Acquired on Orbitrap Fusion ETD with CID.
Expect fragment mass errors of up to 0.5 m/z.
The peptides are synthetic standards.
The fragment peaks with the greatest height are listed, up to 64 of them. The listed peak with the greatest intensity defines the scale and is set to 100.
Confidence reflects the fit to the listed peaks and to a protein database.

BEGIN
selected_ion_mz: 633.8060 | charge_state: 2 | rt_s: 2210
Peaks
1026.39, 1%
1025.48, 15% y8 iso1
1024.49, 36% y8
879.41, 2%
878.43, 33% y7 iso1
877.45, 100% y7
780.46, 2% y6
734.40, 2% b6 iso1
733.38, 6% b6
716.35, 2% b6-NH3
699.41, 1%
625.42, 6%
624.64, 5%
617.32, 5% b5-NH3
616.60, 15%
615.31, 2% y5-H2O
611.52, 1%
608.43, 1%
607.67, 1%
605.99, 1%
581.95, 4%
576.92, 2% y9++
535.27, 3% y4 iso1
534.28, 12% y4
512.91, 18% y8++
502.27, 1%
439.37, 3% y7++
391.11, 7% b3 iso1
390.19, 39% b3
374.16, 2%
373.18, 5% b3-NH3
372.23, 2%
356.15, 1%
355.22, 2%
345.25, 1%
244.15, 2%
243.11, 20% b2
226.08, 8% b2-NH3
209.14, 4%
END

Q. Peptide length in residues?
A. 10 residues long.

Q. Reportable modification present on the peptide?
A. Yes, it has carbamidomethylation on C7.

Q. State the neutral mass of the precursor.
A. It is 1265.597 Da, since (m/z − 1.00728) × 2 gives that value.

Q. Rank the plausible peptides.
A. NQFPFVC(cam)QAR 99%

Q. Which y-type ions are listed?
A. y4, y6, y7, y8 and y9.

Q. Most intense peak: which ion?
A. The signal at m/z 877.45 is annotated y7: the last 7 residues (PFVCQAR), charge 1+.

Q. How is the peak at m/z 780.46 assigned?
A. m/z 780.46 corresponds to y6, i.e. the last 6 residues (FVCQAR), charge 1+.

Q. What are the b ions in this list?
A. b2, b3 and b6.